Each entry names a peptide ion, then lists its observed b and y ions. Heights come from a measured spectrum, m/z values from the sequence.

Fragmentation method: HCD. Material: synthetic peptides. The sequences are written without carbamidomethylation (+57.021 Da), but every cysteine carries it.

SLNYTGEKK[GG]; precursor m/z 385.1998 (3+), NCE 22
201.123 500 b2
259.650 60 y3++
288.161 30 y4++
315.166 100 b3
338.685 60 y5++
389.251 180 y2
420.217 310 y6++
447.222 30 b8++
477.238 400 y7++
478.230 70 b4
518.293 180 y3
533.780 60 y8++
575.315 619 y4
676.362 999 y5
839.426 130 y6

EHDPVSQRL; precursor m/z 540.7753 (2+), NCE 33
267.109 290 b2
288.203 10 y2
350.211 10 y6++
382.136 210 b3
416.262 20 y3
475.228 50 b8++
476.254 70 y8++
503.294 100 y4
602.362 40 y5
699.415 999 y6
814.442 280 y7

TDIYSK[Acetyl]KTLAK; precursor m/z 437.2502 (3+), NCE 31
147.113 320 y1
217.082 480 b2
218.150 240 y2
330.166 50 b3
331.234 80 y3
365.745 80 y6++
409.261 460 y7++
432.282 250 y4
490.792 999 y8++
547.334 320 y9++
560.377 280 y5
604.848 250 y10++
730.482 220 y6
817.514 789 y7
878.462 30 b7
980.578 400 y8

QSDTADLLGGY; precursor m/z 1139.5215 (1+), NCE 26
182.081 12 y1
216.098 36 b2
239.103 24 y2
296.124 60 y3
331.125 96 b3
409.208 132 y4
432.173 96 b4
503.210 169 b5
522.292 120 y5
618.237 590 b6
637.319 120 y6
708.356 84 y7
731.321 999 b7
844.405 939 b8
901.426 361 b9
924.431 36 y9
958.448 277 b10
1011.463 24 y10